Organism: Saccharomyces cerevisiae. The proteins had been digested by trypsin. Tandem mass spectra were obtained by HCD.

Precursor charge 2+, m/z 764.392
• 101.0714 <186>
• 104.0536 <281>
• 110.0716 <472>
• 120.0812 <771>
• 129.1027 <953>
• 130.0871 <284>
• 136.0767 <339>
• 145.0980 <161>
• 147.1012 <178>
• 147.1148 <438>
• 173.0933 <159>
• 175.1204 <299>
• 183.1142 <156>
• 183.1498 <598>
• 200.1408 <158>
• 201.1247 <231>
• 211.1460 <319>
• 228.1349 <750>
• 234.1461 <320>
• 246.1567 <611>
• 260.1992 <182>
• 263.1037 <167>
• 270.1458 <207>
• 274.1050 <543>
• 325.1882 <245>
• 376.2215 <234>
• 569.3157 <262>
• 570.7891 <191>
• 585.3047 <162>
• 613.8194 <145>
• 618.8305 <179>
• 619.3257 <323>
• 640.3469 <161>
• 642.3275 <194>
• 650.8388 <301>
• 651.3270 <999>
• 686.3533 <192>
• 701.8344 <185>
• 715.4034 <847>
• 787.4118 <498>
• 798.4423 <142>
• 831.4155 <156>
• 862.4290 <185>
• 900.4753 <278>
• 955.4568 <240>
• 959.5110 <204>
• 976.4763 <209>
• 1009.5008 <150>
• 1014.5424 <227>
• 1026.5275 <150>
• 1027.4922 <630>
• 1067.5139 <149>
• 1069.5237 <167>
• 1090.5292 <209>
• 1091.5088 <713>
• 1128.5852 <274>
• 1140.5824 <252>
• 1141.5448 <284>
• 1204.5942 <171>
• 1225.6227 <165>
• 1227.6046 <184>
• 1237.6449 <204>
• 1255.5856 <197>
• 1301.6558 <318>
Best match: INPLNNM(+15.99)PELAASK
Probability correct: 90%
Mods: oxidation on M7
Formula: C65H110N18O22S
Monoisotopic mass: 1526.7763 Da
Matched intensity: 30%
Bond coverage: 9 of 13
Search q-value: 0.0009
Source protein: Holocytochrome-c synthase (CYC3, P06182)
Position in protein: 52-65
Species: Saccharomyces cerevisiae
Precursor neutral mass: 1526.769 Da
Peaks accounted for: {"129.1027": "y1-H2O", "715.4034": "y7", "228.1349": "b2", "147.1148": "y1", "234.1461": "y2", "650.8388": "y12++", "130.0871": "y1-NH3", "104.0536": "imm M", "325.1882": "b3", "376.2215": "y4", "976.4763": "y9", "1090.5292": "y10", "642.3275": "y12-NH3++", "862.4290": "y8", "200.1408": "a2", "1026.5275": "y10-CH4SO", "798.4423": "y8-CH4SO"}